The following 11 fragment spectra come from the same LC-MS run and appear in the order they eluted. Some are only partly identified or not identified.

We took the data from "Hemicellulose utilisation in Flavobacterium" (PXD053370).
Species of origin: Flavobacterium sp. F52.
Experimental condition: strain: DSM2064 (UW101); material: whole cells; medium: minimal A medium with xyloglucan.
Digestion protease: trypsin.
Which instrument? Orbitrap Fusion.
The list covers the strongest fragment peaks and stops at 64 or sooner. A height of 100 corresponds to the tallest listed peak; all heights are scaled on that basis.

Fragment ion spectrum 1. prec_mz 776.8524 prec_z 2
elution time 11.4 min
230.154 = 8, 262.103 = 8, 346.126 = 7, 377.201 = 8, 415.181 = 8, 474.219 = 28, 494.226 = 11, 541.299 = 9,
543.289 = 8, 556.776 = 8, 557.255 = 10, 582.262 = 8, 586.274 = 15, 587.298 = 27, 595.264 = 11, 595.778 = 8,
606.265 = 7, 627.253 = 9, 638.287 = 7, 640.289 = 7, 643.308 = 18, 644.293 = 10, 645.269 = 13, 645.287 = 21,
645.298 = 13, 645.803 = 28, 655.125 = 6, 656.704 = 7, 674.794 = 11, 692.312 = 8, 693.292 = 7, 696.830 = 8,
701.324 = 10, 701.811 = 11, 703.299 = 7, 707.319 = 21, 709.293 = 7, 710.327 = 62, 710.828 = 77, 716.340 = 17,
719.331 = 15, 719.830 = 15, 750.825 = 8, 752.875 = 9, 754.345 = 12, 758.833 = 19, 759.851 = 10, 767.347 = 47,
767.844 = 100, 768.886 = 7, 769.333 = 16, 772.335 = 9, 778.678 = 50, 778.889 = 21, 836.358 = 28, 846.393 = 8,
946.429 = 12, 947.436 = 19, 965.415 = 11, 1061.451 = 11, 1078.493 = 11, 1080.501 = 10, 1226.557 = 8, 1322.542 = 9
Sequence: KTEDLEETKDTEN via the M+1 peak
Reliability: high, 90%
Alternatives: -
Modified residues: none; Molecular formula: C62H102N16O30; Cleavages seen: 8 of 12
Marked peaks:
y2: 262.103
y5: 606.265
y6: 707.319
y7: 836.358
y8: 965.415
y9: 1078.493
y11: 1322.542
b2: 230.154
b4: 474.219
b5: 587.298
b6: 716.340
b8: 946.429
b11++: 645.803
b12++: 710.327
y3-NH3: 346.126
y9-NH3: 1061.451
y12-H2O++: 703.299
b10-H2O++: 586.274
b12-H2O++: 701.324
b12-NH3++: 701.811
precursor-H2O++: 767.347
precursor-NH3++: 767.844
b12++ isotope: 710.828
b8 isotope: 947.436

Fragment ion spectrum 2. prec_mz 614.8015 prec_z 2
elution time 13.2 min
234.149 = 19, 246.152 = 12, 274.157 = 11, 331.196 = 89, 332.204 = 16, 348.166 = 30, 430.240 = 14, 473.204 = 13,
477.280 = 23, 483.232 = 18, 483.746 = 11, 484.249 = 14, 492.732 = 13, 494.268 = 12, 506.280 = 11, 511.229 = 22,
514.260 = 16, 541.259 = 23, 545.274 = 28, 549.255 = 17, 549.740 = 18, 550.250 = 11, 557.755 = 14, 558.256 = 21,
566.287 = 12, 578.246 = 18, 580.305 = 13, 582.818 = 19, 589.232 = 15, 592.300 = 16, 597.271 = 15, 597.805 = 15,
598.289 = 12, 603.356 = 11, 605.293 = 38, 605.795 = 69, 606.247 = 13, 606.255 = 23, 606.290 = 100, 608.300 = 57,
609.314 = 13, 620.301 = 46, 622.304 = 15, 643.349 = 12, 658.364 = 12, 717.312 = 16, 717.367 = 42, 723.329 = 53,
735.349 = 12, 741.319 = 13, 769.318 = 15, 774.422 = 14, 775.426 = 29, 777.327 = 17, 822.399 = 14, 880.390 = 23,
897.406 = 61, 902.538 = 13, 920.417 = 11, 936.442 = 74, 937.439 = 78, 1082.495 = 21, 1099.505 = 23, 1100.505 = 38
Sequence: unknown

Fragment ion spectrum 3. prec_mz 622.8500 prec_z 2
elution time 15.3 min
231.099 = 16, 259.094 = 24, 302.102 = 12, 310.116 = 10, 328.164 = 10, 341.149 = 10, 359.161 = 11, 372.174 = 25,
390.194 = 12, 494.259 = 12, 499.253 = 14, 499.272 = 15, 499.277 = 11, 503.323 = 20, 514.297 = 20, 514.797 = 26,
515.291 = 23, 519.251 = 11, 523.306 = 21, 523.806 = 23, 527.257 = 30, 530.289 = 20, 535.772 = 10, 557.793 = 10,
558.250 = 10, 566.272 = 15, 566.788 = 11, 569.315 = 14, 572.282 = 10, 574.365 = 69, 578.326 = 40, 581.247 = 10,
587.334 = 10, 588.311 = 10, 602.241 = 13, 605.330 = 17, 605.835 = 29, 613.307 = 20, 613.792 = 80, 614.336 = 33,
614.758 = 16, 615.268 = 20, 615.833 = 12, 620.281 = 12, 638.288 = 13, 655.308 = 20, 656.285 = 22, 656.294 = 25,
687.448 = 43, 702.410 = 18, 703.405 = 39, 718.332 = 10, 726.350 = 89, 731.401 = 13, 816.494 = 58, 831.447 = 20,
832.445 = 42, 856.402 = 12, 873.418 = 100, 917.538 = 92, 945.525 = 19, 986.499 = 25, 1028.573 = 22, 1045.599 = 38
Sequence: AQQTEIASLKR
Reliability: moderate, 75%
Alternatives: AQQTEIASLRK, very low, 15%
Marked peaks for the first candidate:
y4: 503.323
y5: 574.365
y6: 687.448
y7: 816.494
y8: 917.538
y9: 1045.599
y9++: 523.306
y10++: 587.334
b3: 328.164
b5: 558.250
y9-NH3: 1028.573
y9-H2O++: 514.297
y9-NH3++: 514.797
y10-H2O++: 578.326
precursor-NH3++: 614.336
y9++ isotope: 523.806
Probably mixed in: EEIFAQHGDAK [z=2] - b2 259.094, b3 372.174, y4 390.194, y5 527.257, y7 726.350, y8 873.418, y9 986.499

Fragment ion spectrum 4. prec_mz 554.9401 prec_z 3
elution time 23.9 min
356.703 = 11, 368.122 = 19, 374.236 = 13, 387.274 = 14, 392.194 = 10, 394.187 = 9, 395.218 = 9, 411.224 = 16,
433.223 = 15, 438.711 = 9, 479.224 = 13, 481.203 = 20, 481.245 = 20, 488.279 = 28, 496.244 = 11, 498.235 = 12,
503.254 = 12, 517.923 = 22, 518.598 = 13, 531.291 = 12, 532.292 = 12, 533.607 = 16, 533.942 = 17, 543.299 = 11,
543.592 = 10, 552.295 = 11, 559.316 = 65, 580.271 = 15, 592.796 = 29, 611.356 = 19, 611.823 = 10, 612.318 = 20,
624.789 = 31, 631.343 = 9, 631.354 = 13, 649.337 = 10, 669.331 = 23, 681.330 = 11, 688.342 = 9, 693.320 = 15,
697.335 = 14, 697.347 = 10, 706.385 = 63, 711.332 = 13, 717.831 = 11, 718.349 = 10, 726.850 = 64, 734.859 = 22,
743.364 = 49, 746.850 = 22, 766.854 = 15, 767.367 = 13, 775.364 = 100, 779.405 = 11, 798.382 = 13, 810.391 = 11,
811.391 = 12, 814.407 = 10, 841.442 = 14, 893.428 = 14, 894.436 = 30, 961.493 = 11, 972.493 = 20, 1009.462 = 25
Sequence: IGMLHGNSM(ox)FANAGVK
Reliability: very high, 99%
Alternatives: -
Modified residues: oxidation on M9; Molecular formula: C71H115N21O21S2; Mass error: -2.0 ppm; Cleavages seen: 10 of 15; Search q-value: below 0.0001
Marked peaks:
y4: 374.236
y5: 488.279
y6: 559.316
y7: 706.385
y12++: 624.789
y13++: 681.330
y14++: 746.850
y14+++: 498.235
y15++: 775.364
b5: 552.295
b8: 810.391
y15-CH4SO++: 743.364
y15-NH3++: 766.854
b9-CH4SO: 893.428
precursor-CH4SO+++: 533.607
precursor-CH4SO+++ isotope: 533.942
b8 isotope: 811.391

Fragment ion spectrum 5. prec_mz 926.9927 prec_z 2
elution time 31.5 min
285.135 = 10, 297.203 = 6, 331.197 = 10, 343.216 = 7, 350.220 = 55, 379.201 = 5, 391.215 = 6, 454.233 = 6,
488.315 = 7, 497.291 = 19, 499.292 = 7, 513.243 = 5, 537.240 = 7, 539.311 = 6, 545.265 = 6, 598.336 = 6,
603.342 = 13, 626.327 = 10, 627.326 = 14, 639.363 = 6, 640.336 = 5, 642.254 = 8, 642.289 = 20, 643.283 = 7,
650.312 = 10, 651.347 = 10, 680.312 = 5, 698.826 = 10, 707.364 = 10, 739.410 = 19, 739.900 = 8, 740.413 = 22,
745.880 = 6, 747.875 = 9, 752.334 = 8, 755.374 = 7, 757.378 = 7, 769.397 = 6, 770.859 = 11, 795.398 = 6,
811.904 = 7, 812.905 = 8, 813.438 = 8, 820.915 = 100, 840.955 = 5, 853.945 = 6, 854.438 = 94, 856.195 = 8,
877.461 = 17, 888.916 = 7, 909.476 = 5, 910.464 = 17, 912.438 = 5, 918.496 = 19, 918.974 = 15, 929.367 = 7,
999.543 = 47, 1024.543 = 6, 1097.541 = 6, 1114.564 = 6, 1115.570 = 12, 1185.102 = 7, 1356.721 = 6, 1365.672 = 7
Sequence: VIHFEIDPAEVDKNVK
Reliability: very high, 99%
Alternatives: -
Modified residues: none; Molecular formula: C84H133N21O26; Mass error: -1.2 ppm; Cleavages seen: 10 of 15; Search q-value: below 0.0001
Marked peaks:
y4: 488.315
y5: 603.342
y9: 999.543
y10: 1114.564
y12: 1356.721
y14++: 820.915
y15++: 877.461
b3: 350.220
b4: 497.291
b5: 626.327
b6: 739.410
b7: 854.438
b12: 1365.672
b15++: 853.945
y7-H2O: 813.438
y10-NH3: 1097.541
y14-H2O++: 811.904
b14-H2O++: 795.398
a5: 598.336
precursor-NH3++: 918.496
internal HF: 285.135

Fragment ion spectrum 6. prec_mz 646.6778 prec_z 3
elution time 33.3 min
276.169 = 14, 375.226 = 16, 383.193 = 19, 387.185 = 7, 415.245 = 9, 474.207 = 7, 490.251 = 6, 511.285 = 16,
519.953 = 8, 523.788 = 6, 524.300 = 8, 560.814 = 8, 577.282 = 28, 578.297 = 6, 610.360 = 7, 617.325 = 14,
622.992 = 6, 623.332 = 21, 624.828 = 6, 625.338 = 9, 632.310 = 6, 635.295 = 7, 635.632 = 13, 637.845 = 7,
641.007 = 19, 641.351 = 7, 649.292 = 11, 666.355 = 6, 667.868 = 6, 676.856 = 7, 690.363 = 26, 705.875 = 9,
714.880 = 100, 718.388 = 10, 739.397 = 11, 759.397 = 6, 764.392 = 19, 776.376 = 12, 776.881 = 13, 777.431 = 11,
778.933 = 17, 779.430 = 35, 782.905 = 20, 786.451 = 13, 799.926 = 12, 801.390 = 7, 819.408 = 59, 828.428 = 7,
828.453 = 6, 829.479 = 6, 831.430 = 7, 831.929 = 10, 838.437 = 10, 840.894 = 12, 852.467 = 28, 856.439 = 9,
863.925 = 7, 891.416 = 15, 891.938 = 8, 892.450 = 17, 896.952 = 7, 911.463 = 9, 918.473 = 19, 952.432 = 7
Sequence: no peptide assigned

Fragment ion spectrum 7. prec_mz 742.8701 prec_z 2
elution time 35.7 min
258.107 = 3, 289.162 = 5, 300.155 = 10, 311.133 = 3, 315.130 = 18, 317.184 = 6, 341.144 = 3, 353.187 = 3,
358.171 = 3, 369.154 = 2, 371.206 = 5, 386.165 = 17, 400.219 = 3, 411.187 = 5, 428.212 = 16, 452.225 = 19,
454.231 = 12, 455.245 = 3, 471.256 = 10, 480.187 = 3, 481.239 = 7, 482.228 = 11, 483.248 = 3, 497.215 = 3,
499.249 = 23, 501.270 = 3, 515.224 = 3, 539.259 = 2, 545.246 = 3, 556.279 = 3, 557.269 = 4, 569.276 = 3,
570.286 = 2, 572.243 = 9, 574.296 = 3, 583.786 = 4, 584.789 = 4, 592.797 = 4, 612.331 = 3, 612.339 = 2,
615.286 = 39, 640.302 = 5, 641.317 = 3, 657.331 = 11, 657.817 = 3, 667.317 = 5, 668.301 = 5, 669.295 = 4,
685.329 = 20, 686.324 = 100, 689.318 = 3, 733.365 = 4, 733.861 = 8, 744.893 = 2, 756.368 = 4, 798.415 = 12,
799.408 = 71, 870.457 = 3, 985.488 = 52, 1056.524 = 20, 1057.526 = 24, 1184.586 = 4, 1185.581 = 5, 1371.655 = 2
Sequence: IGEQAWIAYYNR via the M+1 peak
Reliability: high, 90%
Alternatives: -
Modified residues: none; Molecular formula: C69H98N18O19; Cleavages seen: 8 of 11
Marked peaks:
y2: 289.162
y3: 452.225
y4: 615.286
y5: 686.324
y6: 799.408
y7: 985.488
y8: 1056.524
y9: 1184.586
y9++: 592.797
b3: 300.155
b4: 428.212
b5: 499.249
b6: 685.329
b7: 798.415
y5-NH3: 669.295
b4-NH3: 411.187
b5-H2O: 481.239
b5-NH3: 482.228
b6-H2O: 667.317
b6-NH3: 668.301
a4: 400.219
a5: 471.256
a6: 657.331
precursor-H2O++: 733.365
precursor-NH3++: 733.861
internal EQ: 258.107
internal GEQ: 315.130
internal AWI: 371.206
internal GEQA: 386.165
internal EQAW: 515.224
y8 isotope: 1057.526
y9 isotope: 1185.581

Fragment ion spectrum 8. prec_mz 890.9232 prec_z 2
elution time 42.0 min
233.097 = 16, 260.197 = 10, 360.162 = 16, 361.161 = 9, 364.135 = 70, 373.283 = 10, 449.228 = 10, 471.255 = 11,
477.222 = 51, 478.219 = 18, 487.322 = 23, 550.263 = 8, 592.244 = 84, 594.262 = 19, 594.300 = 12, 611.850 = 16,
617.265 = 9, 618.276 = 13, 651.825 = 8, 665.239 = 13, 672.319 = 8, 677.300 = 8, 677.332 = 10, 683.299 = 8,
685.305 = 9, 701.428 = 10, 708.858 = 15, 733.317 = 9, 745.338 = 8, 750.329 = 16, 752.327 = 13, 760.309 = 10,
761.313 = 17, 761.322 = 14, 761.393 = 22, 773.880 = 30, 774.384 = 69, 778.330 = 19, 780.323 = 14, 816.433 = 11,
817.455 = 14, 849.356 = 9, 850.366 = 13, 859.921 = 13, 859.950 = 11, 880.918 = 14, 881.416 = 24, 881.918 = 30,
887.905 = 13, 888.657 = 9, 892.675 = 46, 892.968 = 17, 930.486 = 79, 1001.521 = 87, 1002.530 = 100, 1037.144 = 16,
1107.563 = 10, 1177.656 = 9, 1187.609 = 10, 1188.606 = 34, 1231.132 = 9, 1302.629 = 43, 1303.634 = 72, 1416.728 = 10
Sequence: none found
Some peaks fit a peptide that may have been co-isolated: TMMIDWANDDVNLLK [z=2] - b2 233.097, y2 260.197, b3 364.135, y3 373.283, b4 477.222, y4 487.322, b5 592.244, b6 778.330, y8 930.486, y9 1001.521, y10 1187.609, y11 1302.629

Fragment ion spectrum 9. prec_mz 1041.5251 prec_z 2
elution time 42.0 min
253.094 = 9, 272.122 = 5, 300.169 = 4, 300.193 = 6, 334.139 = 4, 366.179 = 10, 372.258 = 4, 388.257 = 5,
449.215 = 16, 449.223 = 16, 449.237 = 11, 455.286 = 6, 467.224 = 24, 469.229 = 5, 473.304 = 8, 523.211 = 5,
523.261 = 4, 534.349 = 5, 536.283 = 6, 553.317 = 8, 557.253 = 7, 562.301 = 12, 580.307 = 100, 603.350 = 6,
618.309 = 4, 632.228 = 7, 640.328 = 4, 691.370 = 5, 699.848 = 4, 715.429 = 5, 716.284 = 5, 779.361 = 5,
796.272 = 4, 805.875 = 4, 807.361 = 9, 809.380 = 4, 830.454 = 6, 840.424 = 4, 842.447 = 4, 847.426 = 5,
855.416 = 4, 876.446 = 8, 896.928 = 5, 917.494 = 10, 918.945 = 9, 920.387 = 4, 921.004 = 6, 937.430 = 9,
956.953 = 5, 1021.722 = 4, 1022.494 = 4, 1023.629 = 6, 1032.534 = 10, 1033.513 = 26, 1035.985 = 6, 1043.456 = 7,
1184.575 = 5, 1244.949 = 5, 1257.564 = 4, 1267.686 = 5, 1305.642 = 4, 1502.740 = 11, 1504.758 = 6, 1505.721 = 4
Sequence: HDLTLPEMEVSDIENIVK
Reliability: very high, 99%
Alternatives: -
Modified residues: none; Molecular formula: C90H148N22O32S; Mass error: +0.3 ppm; Cleavages seen: 10 of 17; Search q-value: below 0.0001
Marked peaks:
y4: 473.304
y6: 715.429
y7: 830.454
y8: 917.494
y13: 1502.740
b2: 253.094
b3: 366.179
b4: 467.224
b5: 580.307
b8: 937.430
b16++: 918.945
b4-H2O: 449.215
b5-H2O: 562.301
precursor-H2O++: 1032.534

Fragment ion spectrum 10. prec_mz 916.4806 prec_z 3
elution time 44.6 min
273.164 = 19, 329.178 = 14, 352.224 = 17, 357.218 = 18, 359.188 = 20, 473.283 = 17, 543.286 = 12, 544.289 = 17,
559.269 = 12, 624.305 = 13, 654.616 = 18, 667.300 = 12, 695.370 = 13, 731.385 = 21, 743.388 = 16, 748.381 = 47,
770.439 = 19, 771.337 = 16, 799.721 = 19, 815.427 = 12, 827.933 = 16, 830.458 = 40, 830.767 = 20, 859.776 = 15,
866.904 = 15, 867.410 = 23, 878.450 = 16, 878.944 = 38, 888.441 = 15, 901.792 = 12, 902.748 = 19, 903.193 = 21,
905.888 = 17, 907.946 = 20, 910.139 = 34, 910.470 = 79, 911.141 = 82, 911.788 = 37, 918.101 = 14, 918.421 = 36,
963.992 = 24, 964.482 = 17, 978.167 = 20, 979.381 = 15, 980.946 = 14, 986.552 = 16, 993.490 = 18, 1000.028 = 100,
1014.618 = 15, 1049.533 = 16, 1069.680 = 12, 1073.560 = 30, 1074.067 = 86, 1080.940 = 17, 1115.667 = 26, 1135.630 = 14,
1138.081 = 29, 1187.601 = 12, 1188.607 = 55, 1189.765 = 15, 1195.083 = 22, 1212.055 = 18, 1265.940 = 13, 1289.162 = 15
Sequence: no reliable match

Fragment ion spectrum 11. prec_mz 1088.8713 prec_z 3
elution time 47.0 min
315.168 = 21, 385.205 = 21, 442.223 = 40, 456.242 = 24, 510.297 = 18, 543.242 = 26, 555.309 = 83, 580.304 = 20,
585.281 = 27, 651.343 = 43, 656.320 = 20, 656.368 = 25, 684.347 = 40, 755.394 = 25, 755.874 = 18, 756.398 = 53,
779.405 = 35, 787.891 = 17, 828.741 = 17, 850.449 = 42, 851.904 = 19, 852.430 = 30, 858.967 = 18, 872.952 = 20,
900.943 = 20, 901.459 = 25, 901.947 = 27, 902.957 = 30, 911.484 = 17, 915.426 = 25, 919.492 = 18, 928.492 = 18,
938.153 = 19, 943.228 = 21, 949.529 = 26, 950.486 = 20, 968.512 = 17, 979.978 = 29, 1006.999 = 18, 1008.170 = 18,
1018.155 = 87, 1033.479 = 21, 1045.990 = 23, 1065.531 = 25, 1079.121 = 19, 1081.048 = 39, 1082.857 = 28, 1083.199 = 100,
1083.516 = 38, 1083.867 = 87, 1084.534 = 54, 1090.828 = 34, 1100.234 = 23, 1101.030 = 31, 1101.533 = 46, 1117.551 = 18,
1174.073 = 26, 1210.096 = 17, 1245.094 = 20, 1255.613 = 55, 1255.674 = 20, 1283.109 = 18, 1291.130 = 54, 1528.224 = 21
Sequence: LVDGGLEAYDAFNVVQHQMIDVAQAYLER
Reliability: very high, 99%
Alternatives: -
Modified residues: none; Molecular formula: C145H222N38O46S; Mass error: -0.0 ppm; Cleavages seen: 17 of 28; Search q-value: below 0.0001
Marked peaks:
y4: 580.304
y5: 651.343
y6: 779.405
y7: 850.449
y8: 949.529
y15++: 900.943
y16++: 950.486
y18++: 1081.048
y20++: 1174.073
y21++: 1255.613
y22++: 1291.130
y27+++: 1018.155
b4: 385.205
b5: 442.223
b6: 555.309
b7: 684.347
b8: 755.394
b10: 1033.479
b20++: 1101.030
precursor-H2O+++: 1082.857
precursor-NH3+++: 1083.199
b20++ isotope: 1101.533